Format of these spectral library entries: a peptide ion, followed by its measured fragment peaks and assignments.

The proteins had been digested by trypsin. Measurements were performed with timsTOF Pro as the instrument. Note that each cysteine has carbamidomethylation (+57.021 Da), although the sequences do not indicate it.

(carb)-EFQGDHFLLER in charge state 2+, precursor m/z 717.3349
332.066	11	?
357.215	11	?
358.187	13	?
401.201	17	?
405.166	17	?
407.729	20	y6++
408.225	14	?
417.240	21	y3
428.201	17	?
435.201	13	?
438.171	12	int. QGDH
448.181	23	b3
462.210	14	?
472.690	14	?
487.203	12	?
503.273	11	?
506.179	21	?
530.326	83	y4
549.268	21	y9-NH3++
549.766	71	?
556.244	11	?
556.292	12	?
557.245	12	b9-NH3++
557.780	13	y9++
573.287	16	?
579.380	15	?
613.791	14	?
615.753	12	?
631.316	98	y10++
631.957	11	?
632.691	14	?
643.817	14	?
663.692	18	?
674.250	12	?
677.396	27	y5
679.312	14	?
686.833	49	?
687.315	20	?
695.841	76	?
696.352	13	?
698.070	15	?
700.810	27	?
708.320	15	?
708.396	13	?
708.823	72	parent-NH3++
709.356	14	?
719.383	16	?
719.456	12	?
720.051	13	?
725.803	12	?
814.446	62	y6
838.499	13	?
839.409	14	?
929.480	15	y7
930.504	16	?
986.481	21	?
986.507	37	y8
987.497	100	?
1024.487	11	?
1037.491	12	?
1114.533	13	?
1115.548	33	?
1117.560	13	?
1205.591	12	?
Estimated confidence: fairly confident, 85%